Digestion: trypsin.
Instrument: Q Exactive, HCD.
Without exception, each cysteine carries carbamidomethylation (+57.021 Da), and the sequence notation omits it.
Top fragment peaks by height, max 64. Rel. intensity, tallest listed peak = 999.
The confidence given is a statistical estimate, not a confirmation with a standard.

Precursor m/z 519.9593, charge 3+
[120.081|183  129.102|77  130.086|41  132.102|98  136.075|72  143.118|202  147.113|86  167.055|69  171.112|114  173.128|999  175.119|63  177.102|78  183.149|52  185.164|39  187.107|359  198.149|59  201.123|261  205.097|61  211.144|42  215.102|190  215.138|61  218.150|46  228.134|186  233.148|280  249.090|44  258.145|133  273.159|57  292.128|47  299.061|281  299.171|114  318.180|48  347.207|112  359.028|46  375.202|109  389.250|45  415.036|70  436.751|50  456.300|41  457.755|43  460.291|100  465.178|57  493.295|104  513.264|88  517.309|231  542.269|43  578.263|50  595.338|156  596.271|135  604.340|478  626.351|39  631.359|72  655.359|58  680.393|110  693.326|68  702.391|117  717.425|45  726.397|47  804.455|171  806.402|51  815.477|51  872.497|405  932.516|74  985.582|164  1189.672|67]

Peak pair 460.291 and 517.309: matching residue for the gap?
Peak-to-peak difference 57.018; matches glycine (G), residue mass 57.021.

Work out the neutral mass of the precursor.
Applying (m/z − 1.00728) × 3 yields 1556.856 Da.

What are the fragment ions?
175.119 y1
187.107 a2
215.102 b2
258.145 int(LSG)
299.171 int(LNA)
389.250 y3
457.755 y9-H2O 2+
460.291 y4
513.264 b5
517.309 y5
604.340 y6
626.351 b6
717.425 y7
804.455 y8
932.516 y9

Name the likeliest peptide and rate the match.
DVLNALQSLSGATLR, probability 99%

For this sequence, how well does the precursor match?
Calc. m/z 519.9580, error +2.5 ppm.

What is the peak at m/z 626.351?
Peak m/z 626.351 -> b6: the first 6 residues (DVLNAL), charge 1+.

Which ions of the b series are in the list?
b2, b5 and b6.

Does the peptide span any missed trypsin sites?
None were missed.